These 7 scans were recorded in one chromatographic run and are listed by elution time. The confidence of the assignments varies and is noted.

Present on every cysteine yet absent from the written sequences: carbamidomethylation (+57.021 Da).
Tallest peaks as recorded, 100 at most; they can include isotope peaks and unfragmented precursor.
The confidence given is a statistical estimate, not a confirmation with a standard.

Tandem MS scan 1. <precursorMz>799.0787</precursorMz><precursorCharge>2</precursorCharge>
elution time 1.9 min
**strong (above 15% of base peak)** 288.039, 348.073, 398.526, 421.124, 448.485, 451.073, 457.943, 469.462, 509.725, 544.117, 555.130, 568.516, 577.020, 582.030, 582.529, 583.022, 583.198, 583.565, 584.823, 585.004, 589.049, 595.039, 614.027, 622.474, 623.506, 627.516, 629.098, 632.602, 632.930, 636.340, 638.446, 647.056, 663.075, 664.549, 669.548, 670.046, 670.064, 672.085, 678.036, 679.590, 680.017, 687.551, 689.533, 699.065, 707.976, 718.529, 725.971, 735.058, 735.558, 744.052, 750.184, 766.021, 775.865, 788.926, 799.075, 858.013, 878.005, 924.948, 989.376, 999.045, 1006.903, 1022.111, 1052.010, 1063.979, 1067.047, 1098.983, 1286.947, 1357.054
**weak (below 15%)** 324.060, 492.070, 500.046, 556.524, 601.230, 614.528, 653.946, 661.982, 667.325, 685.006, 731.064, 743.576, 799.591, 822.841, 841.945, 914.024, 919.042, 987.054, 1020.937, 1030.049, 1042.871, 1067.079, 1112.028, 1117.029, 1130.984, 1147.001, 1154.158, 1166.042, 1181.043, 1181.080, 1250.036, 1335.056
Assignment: unidentified

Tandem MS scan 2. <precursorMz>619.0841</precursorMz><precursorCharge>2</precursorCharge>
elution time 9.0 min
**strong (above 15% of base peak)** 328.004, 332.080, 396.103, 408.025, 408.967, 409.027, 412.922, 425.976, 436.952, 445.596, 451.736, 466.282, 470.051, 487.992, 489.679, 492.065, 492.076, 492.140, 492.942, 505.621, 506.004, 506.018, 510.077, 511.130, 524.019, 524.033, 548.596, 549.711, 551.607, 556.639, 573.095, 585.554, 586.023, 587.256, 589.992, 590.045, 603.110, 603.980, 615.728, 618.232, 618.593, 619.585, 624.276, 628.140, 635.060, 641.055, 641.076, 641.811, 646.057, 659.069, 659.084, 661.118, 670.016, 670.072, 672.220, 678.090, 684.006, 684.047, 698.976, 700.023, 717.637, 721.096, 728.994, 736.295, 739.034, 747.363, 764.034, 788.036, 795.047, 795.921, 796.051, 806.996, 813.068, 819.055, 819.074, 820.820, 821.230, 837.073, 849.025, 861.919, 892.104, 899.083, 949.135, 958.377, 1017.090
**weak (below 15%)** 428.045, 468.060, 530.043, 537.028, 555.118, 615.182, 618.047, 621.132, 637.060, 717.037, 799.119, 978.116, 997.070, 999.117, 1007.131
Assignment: no reliable match

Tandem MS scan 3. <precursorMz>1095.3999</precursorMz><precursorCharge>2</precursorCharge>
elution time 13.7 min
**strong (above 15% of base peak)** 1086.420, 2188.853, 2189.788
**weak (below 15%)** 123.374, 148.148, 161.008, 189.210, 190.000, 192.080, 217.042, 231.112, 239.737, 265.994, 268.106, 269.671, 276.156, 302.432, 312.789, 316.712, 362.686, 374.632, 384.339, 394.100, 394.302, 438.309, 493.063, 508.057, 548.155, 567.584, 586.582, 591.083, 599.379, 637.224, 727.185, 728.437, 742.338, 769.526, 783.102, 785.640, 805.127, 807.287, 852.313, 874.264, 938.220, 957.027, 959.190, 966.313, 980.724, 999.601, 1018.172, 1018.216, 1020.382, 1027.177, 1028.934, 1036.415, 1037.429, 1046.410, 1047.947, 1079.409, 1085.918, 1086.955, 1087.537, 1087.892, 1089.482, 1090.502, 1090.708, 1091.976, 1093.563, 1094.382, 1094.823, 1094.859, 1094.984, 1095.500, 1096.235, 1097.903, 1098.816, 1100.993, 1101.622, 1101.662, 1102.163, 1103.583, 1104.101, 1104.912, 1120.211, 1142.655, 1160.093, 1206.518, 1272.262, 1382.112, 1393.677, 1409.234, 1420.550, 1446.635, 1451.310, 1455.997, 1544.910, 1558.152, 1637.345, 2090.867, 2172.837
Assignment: no peptide assigned

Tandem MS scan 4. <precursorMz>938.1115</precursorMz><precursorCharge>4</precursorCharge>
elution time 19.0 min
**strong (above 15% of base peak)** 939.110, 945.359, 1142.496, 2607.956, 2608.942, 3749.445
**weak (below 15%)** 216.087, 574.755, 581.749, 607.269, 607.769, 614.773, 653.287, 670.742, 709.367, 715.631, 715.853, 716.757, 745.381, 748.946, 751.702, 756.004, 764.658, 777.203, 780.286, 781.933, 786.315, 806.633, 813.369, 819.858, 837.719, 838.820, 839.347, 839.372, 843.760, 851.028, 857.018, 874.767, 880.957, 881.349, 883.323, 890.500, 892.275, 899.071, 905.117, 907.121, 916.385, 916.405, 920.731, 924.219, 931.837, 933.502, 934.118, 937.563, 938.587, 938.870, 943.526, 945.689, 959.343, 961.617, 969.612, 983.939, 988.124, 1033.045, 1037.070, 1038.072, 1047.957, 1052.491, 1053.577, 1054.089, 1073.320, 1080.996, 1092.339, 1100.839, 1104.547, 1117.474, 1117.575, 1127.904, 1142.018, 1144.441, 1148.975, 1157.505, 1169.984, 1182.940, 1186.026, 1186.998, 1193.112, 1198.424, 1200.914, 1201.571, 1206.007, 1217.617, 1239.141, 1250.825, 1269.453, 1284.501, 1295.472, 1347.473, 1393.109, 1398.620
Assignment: none found

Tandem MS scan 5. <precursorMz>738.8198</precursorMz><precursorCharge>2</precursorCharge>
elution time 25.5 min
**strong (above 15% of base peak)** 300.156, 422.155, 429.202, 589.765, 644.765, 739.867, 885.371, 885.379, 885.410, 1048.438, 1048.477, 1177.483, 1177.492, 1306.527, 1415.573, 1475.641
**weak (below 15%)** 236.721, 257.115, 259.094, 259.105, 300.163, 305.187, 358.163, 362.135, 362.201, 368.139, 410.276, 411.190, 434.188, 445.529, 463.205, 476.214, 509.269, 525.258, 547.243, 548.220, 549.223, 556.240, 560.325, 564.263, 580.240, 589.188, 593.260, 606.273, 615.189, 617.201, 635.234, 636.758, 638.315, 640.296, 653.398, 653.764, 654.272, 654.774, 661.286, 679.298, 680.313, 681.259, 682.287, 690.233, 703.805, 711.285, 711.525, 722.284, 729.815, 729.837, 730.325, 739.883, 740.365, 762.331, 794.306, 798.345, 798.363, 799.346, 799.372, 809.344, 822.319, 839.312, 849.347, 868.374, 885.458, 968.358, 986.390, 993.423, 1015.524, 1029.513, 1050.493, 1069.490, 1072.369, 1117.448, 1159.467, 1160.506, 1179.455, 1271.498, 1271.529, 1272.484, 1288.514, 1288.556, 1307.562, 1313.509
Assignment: unassigned

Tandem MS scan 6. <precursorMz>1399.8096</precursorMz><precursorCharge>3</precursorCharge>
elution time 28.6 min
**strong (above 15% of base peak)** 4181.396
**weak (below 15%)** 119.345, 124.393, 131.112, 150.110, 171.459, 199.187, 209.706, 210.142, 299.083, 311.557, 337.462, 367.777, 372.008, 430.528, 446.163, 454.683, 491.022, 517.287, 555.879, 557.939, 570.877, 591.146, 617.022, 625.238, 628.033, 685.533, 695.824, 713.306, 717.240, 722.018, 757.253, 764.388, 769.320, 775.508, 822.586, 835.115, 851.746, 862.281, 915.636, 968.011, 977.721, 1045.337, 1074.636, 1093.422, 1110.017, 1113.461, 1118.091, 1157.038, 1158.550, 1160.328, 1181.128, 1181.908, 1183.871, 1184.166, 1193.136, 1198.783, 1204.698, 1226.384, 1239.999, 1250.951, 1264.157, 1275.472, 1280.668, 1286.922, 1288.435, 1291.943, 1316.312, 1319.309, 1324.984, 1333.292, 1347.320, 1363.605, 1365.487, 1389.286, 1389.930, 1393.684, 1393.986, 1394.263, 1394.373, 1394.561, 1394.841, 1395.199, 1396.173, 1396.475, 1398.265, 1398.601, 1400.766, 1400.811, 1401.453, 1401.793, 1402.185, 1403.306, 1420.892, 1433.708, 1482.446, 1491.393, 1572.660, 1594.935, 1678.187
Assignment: unknown

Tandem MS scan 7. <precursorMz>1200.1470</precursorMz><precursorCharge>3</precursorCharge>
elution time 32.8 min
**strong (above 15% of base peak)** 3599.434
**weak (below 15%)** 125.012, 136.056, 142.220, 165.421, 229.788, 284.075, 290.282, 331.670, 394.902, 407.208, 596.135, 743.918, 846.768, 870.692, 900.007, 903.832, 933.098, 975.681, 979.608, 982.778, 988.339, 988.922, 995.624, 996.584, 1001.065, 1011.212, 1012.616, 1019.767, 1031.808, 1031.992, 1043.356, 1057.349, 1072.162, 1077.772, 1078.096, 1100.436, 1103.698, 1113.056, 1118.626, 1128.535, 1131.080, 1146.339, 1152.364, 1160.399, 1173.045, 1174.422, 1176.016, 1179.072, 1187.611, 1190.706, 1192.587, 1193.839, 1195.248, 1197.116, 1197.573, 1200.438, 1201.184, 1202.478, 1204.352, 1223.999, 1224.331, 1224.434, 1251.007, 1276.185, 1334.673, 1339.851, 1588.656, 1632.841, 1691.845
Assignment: no confident match

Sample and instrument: The sample material stems from Homo sapiens. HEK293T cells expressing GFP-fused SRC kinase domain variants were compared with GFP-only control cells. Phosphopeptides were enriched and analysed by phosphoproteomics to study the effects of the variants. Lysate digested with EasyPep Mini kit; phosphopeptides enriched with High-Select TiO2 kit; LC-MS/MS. Recorded for this sample: strain: HEK293T; material: cell lysate; extract: TiO2 phosphopeptide enrichment. Peptides were generated by digestion with trypsin.